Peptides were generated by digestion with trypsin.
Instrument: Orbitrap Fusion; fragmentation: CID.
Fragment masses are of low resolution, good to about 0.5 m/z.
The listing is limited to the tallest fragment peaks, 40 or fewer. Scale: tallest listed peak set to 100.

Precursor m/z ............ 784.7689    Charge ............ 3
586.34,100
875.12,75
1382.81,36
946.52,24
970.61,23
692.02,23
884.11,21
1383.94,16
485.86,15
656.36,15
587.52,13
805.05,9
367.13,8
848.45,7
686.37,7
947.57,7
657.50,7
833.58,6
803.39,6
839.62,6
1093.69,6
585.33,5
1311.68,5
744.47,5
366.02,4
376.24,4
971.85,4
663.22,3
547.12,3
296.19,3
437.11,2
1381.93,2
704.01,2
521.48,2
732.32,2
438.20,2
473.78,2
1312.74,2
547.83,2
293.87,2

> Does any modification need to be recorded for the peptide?
The answer is yes: a TMT 6/10/11-plex tag on the N-terminus, dioxidation on W8 and a TMT 6/10/11-plex tag on K16.

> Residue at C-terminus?
Lysine, symbol K.

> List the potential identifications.
* [TMT6plex]-EDLVFIFW[Dioxidation]APESAPLK[TMT6plex] | 0.90

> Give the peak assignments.
376.24 is y1; 586.34 is y3; 744.47 is y5; 970.61 is y7; 485.86 is y7²⁺; 521.48 is y8²⁺; 704.01 is y10²⁺; 686.37 is b4; 833.58 is b5; 946.52 is b6; 1093.69 is b7; 1311.68 is b8; 656.36 is b8²⁺; 1382.81 is b9; 692.02 is b9²⁺; 805.05 is b11²⁺; 848.45 is b12²⁺; 839.62 is b12-H2O²⁺; 875.12 is b13-H2O²⁺; 587.52 is y3 13C; 947.57 is b6 13C; 1312.74 is b8 13C; 1383.94 is b9 13C

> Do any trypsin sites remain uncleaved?
Count: 0.

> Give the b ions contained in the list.
b4, b5, b6, b7, b8, b9, b11 and b12.

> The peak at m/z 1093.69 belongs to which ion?
Ion b7 is the peak at m/z 1093.69: the first 7 residues (EDLVFIF), charge 1+.

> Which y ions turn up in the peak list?
y1, y3, y5, y7, y8 and y10.